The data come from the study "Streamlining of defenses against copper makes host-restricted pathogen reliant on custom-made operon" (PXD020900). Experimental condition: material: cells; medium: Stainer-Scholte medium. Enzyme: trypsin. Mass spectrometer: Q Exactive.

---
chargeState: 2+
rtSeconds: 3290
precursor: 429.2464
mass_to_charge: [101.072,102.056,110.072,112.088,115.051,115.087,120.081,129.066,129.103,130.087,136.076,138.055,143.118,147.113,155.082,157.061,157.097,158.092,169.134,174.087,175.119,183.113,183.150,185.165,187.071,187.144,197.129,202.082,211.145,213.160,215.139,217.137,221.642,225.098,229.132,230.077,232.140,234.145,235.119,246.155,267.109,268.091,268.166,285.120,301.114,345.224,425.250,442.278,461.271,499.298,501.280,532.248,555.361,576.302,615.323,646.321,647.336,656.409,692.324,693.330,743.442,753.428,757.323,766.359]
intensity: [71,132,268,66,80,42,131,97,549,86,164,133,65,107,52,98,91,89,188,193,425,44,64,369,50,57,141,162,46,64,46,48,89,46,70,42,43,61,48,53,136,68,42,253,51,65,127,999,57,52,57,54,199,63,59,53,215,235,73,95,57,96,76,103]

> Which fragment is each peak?
y1 +R at 175.119; y2 +A at 246.155; y3 +V at 345.224; y4 +P at 442.278; y4++ at 221.642; y5 +I at 555.361; y6 +T at 656.409; y7 +S at 743.442; b2 +NS at 202.082; y1-NH3 at 158.092; y2-NH3 at 229.132; y4-NH3 at 425.250; b3-H2O at 285.120; a2 at 174.087; internal PVA at 268.166; imm(R-NH3) at 112.088

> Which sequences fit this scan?
NSTIPVAR, 99%